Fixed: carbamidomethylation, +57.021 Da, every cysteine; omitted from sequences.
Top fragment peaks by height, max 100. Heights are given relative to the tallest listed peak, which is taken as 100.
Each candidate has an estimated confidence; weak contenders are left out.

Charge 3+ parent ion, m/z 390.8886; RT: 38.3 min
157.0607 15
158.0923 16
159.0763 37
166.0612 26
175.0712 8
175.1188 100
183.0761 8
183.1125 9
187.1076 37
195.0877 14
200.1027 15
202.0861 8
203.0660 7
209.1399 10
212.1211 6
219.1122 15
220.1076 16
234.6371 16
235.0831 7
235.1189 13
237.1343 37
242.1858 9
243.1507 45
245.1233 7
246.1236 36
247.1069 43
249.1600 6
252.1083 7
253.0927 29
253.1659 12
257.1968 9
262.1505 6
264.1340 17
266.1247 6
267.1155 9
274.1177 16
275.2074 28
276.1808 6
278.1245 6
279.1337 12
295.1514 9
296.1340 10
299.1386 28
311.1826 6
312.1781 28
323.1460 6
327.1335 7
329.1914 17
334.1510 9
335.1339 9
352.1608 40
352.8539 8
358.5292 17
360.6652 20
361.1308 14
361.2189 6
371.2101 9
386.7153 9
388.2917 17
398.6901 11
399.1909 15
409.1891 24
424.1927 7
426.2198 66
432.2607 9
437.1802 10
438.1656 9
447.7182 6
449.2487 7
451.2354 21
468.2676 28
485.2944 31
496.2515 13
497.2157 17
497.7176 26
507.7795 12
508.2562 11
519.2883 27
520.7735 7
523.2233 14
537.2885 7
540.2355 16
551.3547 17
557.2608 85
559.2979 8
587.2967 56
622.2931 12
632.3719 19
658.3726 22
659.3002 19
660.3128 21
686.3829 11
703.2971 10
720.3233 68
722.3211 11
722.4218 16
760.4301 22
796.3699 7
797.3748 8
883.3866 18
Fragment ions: 175.1188 = y1 | 485.2944 = y4 | 243.1507 = y4^2 | 386.7153 = y7^2 | 451.2354 = y8^2 | 587.2967 = b5 | 158.0923 = y1-NH3 | 468.2676 = y4-NH3 | 234.6371 = y4-NH3^2 | 520.7735 = y9-NH3^2 | 253.1659 = b2-NH3 | 559.2979 = a5
Assignment: LREMGVPGRR (confidence 0.99)
Precursor error: -1.0 ppm; Intensity explained: 19%; Cleavages seen: 5 of 9; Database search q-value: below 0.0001; Taxon: Ruegeria pomeroyi; Residues the ladder does not order: L1-R2, M4-G5, P7-R9
Likely co-fragmented peptide: SAQYYMNHR (3+, m/z 390.51): 159.0763 = b2 | 312.1781 = y2 | 426.2198 = y3 | 557.2608 = y4 | 720.3233 = y5 | 883.3866 = y6

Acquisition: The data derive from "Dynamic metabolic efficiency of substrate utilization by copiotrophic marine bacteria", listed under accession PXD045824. Organisms in this study: Alteromonas macleodii and Ruegeria pomeroyi DSS-3. Experimental condition: strain: DSS-3; material: cells; medium: glucose + acetate. Digest: trypsin. Instrument: Orbitrap Fusion.